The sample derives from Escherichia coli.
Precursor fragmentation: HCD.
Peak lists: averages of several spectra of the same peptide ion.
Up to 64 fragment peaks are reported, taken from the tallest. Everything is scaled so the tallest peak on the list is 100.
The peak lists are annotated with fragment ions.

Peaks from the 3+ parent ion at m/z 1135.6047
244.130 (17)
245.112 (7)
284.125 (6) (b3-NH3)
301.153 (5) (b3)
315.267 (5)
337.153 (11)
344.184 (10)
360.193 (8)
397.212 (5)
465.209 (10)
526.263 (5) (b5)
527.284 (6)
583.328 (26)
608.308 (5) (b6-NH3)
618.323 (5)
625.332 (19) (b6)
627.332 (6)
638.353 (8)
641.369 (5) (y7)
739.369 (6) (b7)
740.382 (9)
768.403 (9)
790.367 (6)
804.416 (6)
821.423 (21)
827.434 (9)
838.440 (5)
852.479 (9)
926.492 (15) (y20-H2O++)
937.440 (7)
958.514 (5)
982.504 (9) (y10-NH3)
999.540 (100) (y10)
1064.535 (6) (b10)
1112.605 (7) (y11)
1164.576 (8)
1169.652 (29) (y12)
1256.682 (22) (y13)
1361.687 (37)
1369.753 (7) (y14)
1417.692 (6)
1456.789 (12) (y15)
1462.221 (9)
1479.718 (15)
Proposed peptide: SVNPQVNPDIVAMIGASAALSLSGIPFNGPIGAAR
Est. probability: 90%
Calculated mass: 3403.7922 Da; Cleavages seen: 12 of 34